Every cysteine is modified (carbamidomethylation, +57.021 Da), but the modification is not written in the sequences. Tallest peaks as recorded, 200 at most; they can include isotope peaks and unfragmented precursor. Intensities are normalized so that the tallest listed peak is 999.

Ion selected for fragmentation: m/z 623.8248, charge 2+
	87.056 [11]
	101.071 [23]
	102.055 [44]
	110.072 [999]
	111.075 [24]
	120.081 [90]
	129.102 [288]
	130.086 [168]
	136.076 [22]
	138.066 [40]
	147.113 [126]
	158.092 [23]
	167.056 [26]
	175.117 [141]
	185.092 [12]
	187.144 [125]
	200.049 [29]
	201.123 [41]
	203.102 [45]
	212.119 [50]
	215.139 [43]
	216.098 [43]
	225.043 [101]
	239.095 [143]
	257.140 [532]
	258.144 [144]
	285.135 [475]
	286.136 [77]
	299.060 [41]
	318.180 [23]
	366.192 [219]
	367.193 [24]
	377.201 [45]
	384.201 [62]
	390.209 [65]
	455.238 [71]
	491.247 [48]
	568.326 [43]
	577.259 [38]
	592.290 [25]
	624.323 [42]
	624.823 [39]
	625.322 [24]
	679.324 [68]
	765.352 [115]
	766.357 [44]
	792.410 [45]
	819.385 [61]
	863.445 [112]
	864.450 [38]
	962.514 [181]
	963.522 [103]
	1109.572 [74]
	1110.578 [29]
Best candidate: HFVALSTNTEK, very high
PTMs: none
Elemental formula: C55H87N15O18
Calculated mass: 1245.6354 Da
Precursor error: -0.2 ppm
Backbone bonds with an ion: 9 of 10
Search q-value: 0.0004
Source protein: Glucose-6-phosphate isomerase (LMXM_12_0530, E9ANY1)
Species: Leishmania mexicana
Observed mass: 1245.635 Da
Fragment ions:
87.056 → Imm-N
102.055 → Imm-E
110.072 → Imm-H
111.075 → Imm-H 13C
120.081 → Imm-F
129.102 → y_1-18
130.086 → y_1-17
147.113 → y_1
201.123 → LS internal
216.098 → TN internal
257.140 → a_2
258.144 → y_2-18
285.135 → b_2
286.136 → b_2 13C
318.180 → FVA internal
366.192 → b_3-18
367.193 → b_3-18 13C
377.201 → y_3
384.201 → b_3
455.238 → b_4
491.247 → y_4
568.326 → b_5
592.290 → y_5
679.324 → y_6
792.410 → y_7
863.445 → y_8
864.450 → y_8 13C
962.514 → y_9
963.522 → y_9 13C
1109.572 → y_10
1110.578 → y_10 13C

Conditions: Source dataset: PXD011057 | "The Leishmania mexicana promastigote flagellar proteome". The sample was prepared from Leishmania mexicana MHOM/GT/2001/U1103. Sample conditions: run type: fraction series; time: promastigote stage; material: deflagellated cell bodies; extract: detergent-soluble (1% octylglucoside supernatant); fraction: gel slice 3. Digestion was done with trypsin. Acquisition was done on Q Exactive.